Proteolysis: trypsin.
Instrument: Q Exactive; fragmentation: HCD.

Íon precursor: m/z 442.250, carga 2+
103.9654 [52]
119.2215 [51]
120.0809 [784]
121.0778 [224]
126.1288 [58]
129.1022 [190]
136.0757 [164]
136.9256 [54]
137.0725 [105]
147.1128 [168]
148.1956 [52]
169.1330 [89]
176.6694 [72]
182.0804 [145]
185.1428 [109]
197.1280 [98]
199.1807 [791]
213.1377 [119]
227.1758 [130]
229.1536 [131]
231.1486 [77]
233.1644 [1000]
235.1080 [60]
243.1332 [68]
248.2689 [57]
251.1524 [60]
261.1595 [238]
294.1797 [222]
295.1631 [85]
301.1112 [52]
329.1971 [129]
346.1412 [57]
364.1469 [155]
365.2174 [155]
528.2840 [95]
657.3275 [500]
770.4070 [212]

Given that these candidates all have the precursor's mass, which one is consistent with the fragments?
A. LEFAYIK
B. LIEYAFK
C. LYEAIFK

Select B (LIEYAFK). b and y ions matched: 3 for A, 7 for B and 3 for C.

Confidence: 0.99
Ions assigned: 199.1807 = a2, 120.0809 = imm(F), 657.3275 = y5, 294.1797 = y2, 770.4070 = y6, 129.1022 = y1-H2O, 147.1128 = y1, 136.0757 = imm(Y), 365.2174 = y3, 227.1758 = b2, 528.2840 = y4, 243.1332 = internal-IE, 235.1080 = internal-YA